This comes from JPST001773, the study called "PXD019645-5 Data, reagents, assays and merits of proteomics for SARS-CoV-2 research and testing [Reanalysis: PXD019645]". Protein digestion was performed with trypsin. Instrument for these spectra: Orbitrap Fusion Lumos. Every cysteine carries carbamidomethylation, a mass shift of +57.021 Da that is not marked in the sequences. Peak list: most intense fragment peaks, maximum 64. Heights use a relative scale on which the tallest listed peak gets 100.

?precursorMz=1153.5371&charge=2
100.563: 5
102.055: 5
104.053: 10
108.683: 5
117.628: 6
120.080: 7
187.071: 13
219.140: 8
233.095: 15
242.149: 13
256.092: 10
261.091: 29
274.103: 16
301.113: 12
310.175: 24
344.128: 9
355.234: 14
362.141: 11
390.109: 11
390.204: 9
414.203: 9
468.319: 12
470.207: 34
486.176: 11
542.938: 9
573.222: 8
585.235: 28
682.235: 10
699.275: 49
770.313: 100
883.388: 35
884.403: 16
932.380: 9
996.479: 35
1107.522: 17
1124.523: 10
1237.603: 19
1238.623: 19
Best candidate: METSGESFSLLQLIANDCYK
Reliability: high, 99%
Mods: only the fixed ones; Formula: C99H156N24O35S2; Calculated monoisotopic mass: 2305.0606 Da; Intensity explained: 81%; Backbone bonds with an ion: 11 of 19
Matched peaks:
m/z 102.06: immonium E
m/z 104.05: immonium M
m/z 120.08: immonium F
m/z 187.07: int GE
m/z 233.10: a(2)
m/z 242.15: int LQ
m/z 256.09: int SGE-18
m/z 261.09: b(2)
m/z 274.10: int SGE
m/z 301.11: int AND
m/z 310.18: y(2)
m/z 344.13: b(3)-18
m/z 355.23: int LLQ
m/z 362.14: b(3)
m/z 390.11: int NDC
m/z 468.32: int LLQL
m/z 470.21: y(3)
m/z 585.24: y(4)
m/z 699.28: y(5)
m/z 770.31: y(6)
m/z 883.39: y(7)
m/z 996.48: y(8)
m/z 1107.52: y(9)-17
m/z 1124.52: y(9)
m/z 1237.60: y(10)